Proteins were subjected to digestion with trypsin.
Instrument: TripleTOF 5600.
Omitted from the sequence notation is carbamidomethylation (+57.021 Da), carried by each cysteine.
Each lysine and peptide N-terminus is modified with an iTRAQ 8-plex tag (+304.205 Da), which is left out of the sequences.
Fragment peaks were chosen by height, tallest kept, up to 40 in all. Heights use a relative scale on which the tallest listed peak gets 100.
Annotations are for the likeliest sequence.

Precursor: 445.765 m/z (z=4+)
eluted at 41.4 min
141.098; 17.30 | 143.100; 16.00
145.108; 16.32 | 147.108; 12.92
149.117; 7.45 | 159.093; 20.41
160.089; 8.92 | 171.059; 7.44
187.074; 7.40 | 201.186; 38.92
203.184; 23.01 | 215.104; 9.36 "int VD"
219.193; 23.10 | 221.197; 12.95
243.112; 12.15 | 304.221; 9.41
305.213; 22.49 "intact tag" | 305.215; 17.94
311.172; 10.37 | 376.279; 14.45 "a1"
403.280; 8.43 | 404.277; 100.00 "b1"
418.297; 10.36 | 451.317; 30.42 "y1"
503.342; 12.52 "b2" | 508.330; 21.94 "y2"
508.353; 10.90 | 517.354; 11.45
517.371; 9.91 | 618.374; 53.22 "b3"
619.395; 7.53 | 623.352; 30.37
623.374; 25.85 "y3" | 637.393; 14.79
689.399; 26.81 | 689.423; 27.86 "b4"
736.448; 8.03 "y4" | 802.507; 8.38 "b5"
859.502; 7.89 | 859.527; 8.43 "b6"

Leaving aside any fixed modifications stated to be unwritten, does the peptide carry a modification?
No, none to report.

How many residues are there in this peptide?
12 residues.

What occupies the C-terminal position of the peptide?
Residue: lysine (K).

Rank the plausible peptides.
VVDALGNAIDGK
Confidence: 99%

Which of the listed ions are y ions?
y1, y2, y3 and y4.